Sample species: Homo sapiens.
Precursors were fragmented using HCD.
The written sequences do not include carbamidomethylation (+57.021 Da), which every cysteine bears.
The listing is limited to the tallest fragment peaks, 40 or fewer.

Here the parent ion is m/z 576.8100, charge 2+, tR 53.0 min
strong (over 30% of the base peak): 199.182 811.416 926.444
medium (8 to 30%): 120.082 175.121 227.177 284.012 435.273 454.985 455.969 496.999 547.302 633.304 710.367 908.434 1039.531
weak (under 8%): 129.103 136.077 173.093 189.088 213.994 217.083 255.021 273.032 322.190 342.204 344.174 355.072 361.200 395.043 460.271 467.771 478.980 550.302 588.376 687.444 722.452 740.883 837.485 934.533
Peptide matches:
1. LLDTYSVWR 99%
Modifications: none
Formula: C54H81N13O15
Monoisotopic mass: 1151.5975 Da
Mass error: +6.9 ppm
Share of listed intensity explained: 67%
Protein's organism: Homo sapiens
Neutral mass: 1151.605 Da
Fragment annotation:
926.444 → y7
199.182 → a2
811.416 → y6
710.367 → y5
1039.531 → y8
547.302 → y4
908.434 → y7-18
175.121 → y1
227.177 → b2
217.083 → DT internal
136.077 → immonium Y
342.204 → b3
361.200 → y2
344.174 → y2-17
189.088 → DT-28 internal
460.271 → y3